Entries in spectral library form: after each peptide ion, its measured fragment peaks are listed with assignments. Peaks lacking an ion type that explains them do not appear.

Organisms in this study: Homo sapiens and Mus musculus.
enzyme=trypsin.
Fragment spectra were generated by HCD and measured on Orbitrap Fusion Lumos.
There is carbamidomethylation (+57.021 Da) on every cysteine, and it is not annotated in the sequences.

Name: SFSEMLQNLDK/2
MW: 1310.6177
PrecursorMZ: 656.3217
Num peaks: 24
147.113 10 y1
189.087 5 int SE-CO
199.072 3 int SE-H2O
207.113 100 a2
217.082 9 int SE
235.108 22 b2
262.140 10 y2
304.130 5 b3-H2O
322.140 7 b3
330.112 3 int SEM-H2O
348.123 6 int SEM
356.194 3 int LQN
375.225 5 y3
433.172 6 b4-H2O
451.183 4 b4
489.268 14 y4
599.317 4 y5-H2O
600.303 7 y5-NH3
617.326 14 y5
730.410 25 y6
861.451 27 y7
990.494 14 y8
1060.504 6 y9-NH3
1077.525 57 y9
Posterior probability: 0.90

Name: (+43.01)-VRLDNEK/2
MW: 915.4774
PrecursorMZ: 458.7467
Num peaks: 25
143.082 4 b1
147.113 54 y1
258.145 26 y2-H2O
276.156 11 y2
282.157 3 b2-NH3
299.183 20 b2
373.173 8 y3-NH3
384.273 3 a3
390.199 30 y3
412.267 8 b3
449.742 21 prec-H2O++
450.234 88 prec-NH3++
505.226 7 y4
510.268 8 b4-NH3
527.295 96 b4
613.342 4 a5
618.310 16 y5
624.311 16 b5-NH3
641.337 89 b5
742.385 64 a6
752.369 5 b6-H2O
753.354 22 b6-NH3
757.385 13 y6-NH3
770.380 100 b6
774.411 6 y6
Posterior probability: 0.90

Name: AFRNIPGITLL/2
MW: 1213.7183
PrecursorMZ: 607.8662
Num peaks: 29
155.082 4 int PG
187.144 27 int IT-CO
197.129 4 int IT-H2O
215.139 25 int IT
245.186 33 y2
268.166 7 int IPG
346.234 6 y3
350.201 7 b6++
369.214 7 int PGIT
375.214 2 b3
378.712 6 b7++
435.254 15 b8++
476.772 40 b9-H2O++
482.298 6 int PGITL
485.778 39 b9++
489.257 10 b4
533.313 7 b10-H2O++
542.320 5 b10++
574.346 24 a5
602.341 66 b5
613.392 20 y6
756.415 31 b7
841.504 26 a8
869.499 61 b8
942.552 14 a9
952.534 75 b9-H2O
970.546 100 b9
1055.636 5 a10
1083.629 14 b10
Posterior probability: 0.99

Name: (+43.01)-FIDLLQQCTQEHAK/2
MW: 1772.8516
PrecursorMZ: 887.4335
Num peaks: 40
147.113 4 y1
163.087 29 a1
191.082 31 b1
201.123 5 y2-NH3
218.150 10 y2
229.119 7 int ID
242.150 5 int LQ
304.166 17 b2
342.203 14 int IDL
355.209 17 y3
419.193 100 b3
484.252 12 y4
504.282 9 a4
532.277 55 b4
556.251 5 y9-H2O++
556.744 8 y9-NH3++
612.310 7 y5
621.799 8 y10++
645.360 13 b5
678.341 9 y11++
713.358 17 y6
735.854 10 y12++
783.884 3 y13-NH3++
792.395 11 y13++
856.358 3 y7-NH3
873.388 45 y7
878.922 6 prec-NH3++
984.420 27 y8-NH3
1001.446 51 y8
1111.494 14 y9-H2O
1112.479 48 y9-NH3
1129.504 75 y9
1224.577 3 y10-H2O
1225.562 8 y10-NH3
1242.587 66 y10
1355.671 15 y11
1453.674 6 y12-NH3
1470.697 34 y12
1556.721 4 b12
1583.776 3 y13
Posterior probability: 0.85

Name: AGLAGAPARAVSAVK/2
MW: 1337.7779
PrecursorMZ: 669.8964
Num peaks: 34
147.112 47 y1
242.150 32 b3
246.181 24 y2
285.192 12 a4
313.187 13 b4
317.218 9 y3
342.213 11 a5
370.208 12 b5
404.250 15 y4
413.251 21 a6
441.245 23 b6
449.777 9 y9++
502.785 10 b12-H2O++
511.791 14 b12++
513.806 10 y11++
538.304 16 b7
547.310 9 b13++
549.325 37 y12++
605.867 12 y13++
634.378 16 y14++
660.891 15 prec-H2O++
836.472 5 b10
881.520 11 y9-NH3
898.546 100 y9
935.541 20 b11
969.581 15 y10
1009.579 5 y11-NH3
1022.573 16 b12
1026.605 72 y11
1065.615 13 a13
1093.610 73 b13
1097.641 34 y12
1164.685 23 a14
1192.679 83 b14
Posterior probability: 0.99